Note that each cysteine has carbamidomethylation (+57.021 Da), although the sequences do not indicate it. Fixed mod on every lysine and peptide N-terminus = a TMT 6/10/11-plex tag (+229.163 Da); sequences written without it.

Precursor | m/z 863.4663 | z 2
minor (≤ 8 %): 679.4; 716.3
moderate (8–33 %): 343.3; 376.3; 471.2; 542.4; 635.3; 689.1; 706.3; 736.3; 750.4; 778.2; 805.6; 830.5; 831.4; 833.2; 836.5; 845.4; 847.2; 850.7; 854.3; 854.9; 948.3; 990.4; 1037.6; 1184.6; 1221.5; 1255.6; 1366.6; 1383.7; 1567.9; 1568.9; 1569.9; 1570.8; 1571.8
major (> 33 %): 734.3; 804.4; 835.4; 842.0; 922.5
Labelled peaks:
mz,ion
376.3,y1
679.4,y4
736.3,y5
922.5,y6
1037.6,y7
1184.6,y8
1255.6,y9
1383.7,y10
343.3,b1
471.2,b2
542.4,b3
804.4,b5
1221.5,b9
805.6,b5 isotope
ID: LQAFDWGSSEK (confidence 99%)
Modifications: only the fixed ones
Chemical formula: C73[13C]8H122N16[15N]2O23
Precursor mass error: +2.4 ppm
Backbone bonds with an ion: 9 of 10
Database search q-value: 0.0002
Protein: Lysosomal acid lipase/cholesteryl ester hydrolase (Lipa, Q9Z0M5)
Location: 303-313
Precursor neutral mass: 1724.918 Da
Order taken from the database: none

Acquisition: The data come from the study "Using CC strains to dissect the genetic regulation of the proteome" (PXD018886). Species: Mus musculus. Experimental condition: material: liver; strain: Collaborative Cross inbred strains (mixed); mixed: 10 Collaborative Cross mice of both sexes plus pooled reference channel. Digestion: trypsin. Acquired on Orbitrap Fusion Lumos with CID. Fragments were measured at unit resolution, so match them within 0.5 m/z.